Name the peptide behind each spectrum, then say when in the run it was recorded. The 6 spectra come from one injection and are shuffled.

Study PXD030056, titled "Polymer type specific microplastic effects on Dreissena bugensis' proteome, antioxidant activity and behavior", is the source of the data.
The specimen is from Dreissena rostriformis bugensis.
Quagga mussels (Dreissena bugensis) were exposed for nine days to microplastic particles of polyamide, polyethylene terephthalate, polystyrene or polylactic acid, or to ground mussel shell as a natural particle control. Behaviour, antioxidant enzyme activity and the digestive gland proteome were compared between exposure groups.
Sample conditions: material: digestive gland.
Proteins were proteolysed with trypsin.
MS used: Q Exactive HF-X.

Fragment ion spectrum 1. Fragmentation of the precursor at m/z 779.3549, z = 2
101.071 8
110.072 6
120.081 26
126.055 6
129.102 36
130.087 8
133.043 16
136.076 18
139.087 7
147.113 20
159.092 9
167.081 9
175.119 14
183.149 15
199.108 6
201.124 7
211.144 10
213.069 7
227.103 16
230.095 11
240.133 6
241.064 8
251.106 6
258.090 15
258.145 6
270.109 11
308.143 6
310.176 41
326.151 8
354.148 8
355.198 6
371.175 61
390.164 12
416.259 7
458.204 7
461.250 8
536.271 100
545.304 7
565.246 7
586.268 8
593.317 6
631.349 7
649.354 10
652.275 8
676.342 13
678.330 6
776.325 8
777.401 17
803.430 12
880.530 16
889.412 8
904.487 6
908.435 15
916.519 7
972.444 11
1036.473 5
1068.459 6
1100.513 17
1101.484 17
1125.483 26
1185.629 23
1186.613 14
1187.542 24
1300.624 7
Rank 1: C(cam)PLSGAC(cam)YLPEYK (prob. 99%)
Interpreted peaks: y1 147.113 | y2 310.176 | y4 536.271 | y5 649.354 | y7 972.444 | y9 1100.513 | y10 1187.542 | y11 1300.624 | b2 258.090 | b3 371.175 | b4 458.204 | b6 586.268 | y1-H2O 129.102 | y1-NH3 130.087 | y5-H2O 631.349 | b10-H2O 1101.484 | a1 133.043 | a2 230.095 | internal PL-CO 183.149 | internal PE-CO 199.108 | internal LS 201.124 | internal PL 211.144 | internal PE 227.103 | internal LSG-H2O 240.133 | internal LSG 258.145 | internal PLSG 355.198 | internal PEY 390.164 | imm Y 136.076
Eluted at 89.8 min

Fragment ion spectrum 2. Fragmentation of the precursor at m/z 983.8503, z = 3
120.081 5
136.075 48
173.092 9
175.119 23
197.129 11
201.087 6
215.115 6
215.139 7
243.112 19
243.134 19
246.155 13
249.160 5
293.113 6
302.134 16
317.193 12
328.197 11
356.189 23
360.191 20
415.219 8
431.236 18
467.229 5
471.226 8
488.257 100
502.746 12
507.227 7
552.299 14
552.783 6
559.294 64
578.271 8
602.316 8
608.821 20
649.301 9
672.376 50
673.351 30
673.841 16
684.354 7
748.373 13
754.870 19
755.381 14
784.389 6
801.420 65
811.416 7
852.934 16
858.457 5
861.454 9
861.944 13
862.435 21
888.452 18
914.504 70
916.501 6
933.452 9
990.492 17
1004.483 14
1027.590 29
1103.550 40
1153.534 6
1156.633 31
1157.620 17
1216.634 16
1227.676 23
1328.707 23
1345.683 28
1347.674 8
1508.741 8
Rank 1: IGGGAPVYM(ox)AAVIEYLTAEILELAGNAAR (prob. 99%)
Interpreted peaks: y1 175.119 | y2 246.155 | y3 317.193 | y4 431.236 | y5 488.257 | y6 559.294 | y7 672.376 | y8 801.420 | y9 914.504 | y10 1027.590 | y11 1156.633 | y12 1227.676 | y13 1328.707 | b5 356.189 | b10 933.452 | b11 1004.483 | b12 1103.550 | b13 1216.634 | b14 1345.683 | b15 1508.741 | y5-NH3 471.226 | y8-NH3 784.389 | y16-H2O 2+ 858.457 | a5 328.197 | internal TA 173.092 | internal PV 197.129 | internal AE 201.087 | internal LT 215.139 | internal IE 243.134 | internal EY 293.113 | internal TAE 302.134 | internal PVY 360.191 | internal LTAE 415.219 | internal PVYM(ox) 507.227 | internal PVYM(ox)AA 649.301 | imm Y 136.075
Eluted at 185.9 min

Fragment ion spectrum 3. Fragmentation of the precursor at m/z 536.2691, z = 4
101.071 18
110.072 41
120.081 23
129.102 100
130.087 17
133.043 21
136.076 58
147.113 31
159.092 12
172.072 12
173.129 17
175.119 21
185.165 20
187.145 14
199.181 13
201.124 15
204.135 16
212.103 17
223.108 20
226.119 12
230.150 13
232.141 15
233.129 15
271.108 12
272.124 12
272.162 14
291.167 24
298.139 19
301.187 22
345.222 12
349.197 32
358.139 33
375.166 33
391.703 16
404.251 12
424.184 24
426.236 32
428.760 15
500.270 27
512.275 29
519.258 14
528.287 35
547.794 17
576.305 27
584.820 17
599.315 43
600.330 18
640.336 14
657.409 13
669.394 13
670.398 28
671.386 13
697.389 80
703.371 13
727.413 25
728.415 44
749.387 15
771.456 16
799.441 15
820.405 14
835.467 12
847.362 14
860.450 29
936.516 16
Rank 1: M(ox)REIVHIQAGQC(cam)GNQIGSK (prob. 99%)
Interpreted peaks: y1 147.113 | y3 291.167 | y4 404.251 | y7 703.371 | b6 2+ 391.703 | b8 2+ 512.275 | b9 2+ 547.794 | b10 2+ 576.305 | b11 2+ 640.336 | y1-H2O 129.102 | y1-NH3 130.087 | imm Q 101.071 | imm H 110.072 | imm C(cam) 133.043
Eluted at 49.4 min

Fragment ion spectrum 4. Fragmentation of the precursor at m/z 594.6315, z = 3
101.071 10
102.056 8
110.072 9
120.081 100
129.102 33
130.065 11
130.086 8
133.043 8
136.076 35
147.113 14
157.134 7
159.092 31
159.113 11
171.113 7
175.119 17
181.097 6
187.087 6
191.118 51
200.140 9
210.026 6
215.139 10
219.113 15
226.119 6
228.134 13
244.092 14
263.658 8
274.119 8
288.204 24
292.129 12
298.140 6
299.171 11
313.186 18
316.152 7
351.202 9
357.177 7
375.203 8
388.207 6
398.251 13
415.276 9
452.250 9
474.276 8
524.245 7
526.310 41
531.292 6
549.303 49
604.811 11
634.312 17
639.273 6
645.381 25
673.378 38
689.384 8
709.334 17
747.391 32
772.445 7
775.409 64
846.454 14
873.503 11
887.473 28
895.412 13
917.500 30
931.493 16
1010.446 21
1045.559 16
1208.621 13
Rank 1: RQIQFVDWC(cam)PTGFK (prob. 99%)
Interpreted peaks: y1 147.113 | y3 351.202 | y4 452.250 | y5 549.303 | y6 709.334 | y7 895.412 | y8 1010.446 | b3 398.251 | b4 526.310 | b4 2+ 263.658 | b5 673.378 | b6 772.445 | b7 887.473 | y1-H2O 129.102 | y1-NH3 130.086 | y5-H2O 531.292 | b3-NH3 2+ 191.118 | a5 645.381 | internal QFV 375.203 | imm Q 101.071 | imm F 120.081 | imm C(cam) 133.043 | imm W 159.092
Looks chimeric with: AFENIYQAVLC(cam)GNRK, charge 3, m/z 594.97; its peaks: b2 219.113 | y4 474.276 | y5 634.312 | y6 747.391 | y8 917.500 | y9 1045.559 | y10 1208.621
Eluted at 102.0 min

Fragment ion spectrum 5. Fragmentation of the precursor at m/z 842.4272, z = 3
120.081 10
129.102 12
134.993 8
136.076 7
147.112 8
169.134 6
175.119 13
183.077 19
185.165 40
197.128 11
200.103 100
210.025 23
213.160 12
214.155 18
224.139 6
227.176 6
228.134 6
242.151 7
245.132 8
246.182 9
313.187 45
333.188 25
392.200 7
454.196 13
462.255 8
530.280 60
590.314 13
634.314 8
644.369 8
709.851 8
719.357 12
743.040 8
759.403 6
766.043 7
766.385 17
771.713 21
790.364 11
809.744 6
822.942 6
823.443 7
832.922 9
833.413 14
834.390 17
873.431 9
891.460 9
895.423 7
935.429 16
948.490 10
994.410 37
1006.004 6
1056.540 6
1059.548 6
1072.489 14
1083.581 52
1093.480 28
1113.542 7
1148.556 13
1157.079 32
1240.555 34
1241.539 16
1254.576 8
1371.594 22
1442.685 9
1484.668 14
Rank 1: VISGGTDNHLILMDLRPSGTDGTR (prob. 99%)
Interpreted peaks: y1 175.119 | y3 333.188 | y8 790.364 | y10 1059.548 | y10 2+ 530.280 | y13 2+ 709.851 | y14 2+ 766.385 | y15 2+ 822.942 | y16 2+ 891.460 | y17 2+ 948.490 | y18 2+ 1006.004 | y19 2+ 1056.540 | y21 2+ 1113.542 | y22 2+ 1157.079 | y22 3+ 771.713 | b2 213.160 | y22-NH3 2+ 1148.556 | a2 185.165 | y15 2+ isotope 823.443
Eluted at 91.2 min

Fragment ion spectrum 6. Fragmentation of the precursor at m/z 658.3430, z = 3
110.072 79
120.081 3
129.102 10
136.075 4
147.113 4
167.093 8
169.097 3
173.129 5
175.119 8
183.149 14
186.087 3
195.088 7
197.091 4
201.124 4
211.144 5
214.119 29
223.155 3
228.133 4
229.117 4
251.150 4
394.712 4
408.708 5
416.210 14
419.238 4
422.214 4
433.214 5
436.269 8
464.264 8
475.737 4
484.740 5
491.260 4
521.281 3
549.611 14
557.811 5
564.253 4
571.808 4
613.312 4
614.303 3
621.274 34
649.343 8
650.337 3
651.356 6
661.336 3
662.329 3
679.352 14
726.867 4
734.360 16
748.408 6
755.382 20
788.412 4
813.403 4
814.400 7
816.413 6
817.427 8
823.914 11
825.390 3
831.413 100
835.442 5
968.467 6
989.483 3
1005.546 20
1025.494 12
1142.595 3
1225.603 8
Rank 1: VNIHGGAVSLGHPIGMSGNR (prob. 99%)
Interpreted peaks: y1 175.119 | y4 433.214 | y5 564.253 | y6 621.274 | y7 734.360 | y8 831.413 | y8 2+ 416.210 | y9 968.467 | y9 2+ 484.740 | y10 1025.494 | y12 1225.603 | y12 2+ 613.312 | y15 2+ 726.867 | y16 2+ 755.382 | y17 2+ 823.914 | y17 3+ 549.611 | b2 214.119 | b4 464.264 | b5 521.281 | b7 649.343 | b8 748.408 | b9 835.442 | b11 1005.546 | b12 1142.595 | b12 2+ 571.808 | y8-H2O 813.403 | y8-NH3 814.400 | y9-H2O 2+ 475.737 | b2-NH3 197.091 | b9-H2O 817.427 | a4 436.269 | internal HG-CO 167.093 | internal SL-CO 173.129 | internal PI-CO 183.149 | internal GGA 186.087 | internal HG 195.088 | internal SL 201.124 | internal PI 211.144 | internal IH-CO 223.155 | internal NI 228.133 | internal IH 251.150 | internal NIHG 422.214 | imm H 110.072
Eluted at 64.4 min